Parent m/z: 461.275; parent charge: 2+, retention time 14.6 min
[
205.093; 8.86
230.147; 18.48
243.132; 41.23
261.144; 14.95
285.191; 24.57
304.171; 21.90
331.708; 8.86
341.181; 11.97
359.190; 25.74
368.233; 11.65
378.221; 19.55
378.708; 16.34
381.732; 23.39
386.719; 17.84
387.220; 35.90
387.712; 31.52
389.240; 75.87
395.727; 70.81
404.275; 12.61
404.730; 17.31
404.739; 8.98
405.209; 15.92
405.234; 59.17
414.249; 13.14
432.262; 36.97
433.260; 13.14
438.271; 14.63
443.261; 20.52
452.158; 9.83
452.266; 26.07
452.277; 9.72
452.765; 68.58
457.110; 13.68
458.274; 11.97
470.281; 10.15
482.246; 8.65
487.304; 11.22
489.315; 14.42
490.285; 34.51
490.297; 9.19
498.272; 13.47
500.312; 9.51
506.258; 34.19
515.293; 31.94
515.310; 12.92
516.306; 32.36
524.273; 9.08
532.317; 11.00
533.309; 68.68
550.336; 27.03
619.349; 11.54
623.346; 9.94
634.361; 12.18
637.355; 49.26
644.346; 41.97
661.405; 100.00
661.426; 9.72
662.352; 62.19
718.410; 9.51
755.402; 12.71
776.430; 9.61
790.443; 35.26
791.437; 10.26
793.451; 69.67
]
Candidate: KGVFTKEL - secure
Modified residues: none
Theoretical neutral mass: 920.5331 Da
Intensity explained: 57%
Bond coverage: 6 of 7
Taxon: Mus musculus
Neutral mass: 920.535 Da
Matched peaks:
661.405 b6
389.240 y3
395.727 b7(2+)
793.451 y7
533.309 b5
452.765 parent-NH3(2+)
637.355 y5
243.132 y2-H2O
432.262 b4
387.220 b7-NH3(2+)
790.443 b7
490.285 y4
506.258 FTKE internal
515.293 b5-H2O
452.266 parent-H2O(2+)
359.190 TKE internal
285.191 b3
386.719 b7-H2O(2+)
261.144 y2
414.249 b4-H2O
341.181 TKE-H2O internal
619.349 y5-H2O
776.430 y7-NH3
718.410 y6-H2O

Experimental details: This one is from Mus musculus. Conditions of this sample: material: plasma; extract: endogenous peptide extract. The analysis was done without digesting the sample with a protease. The instrument was timsTOF HT.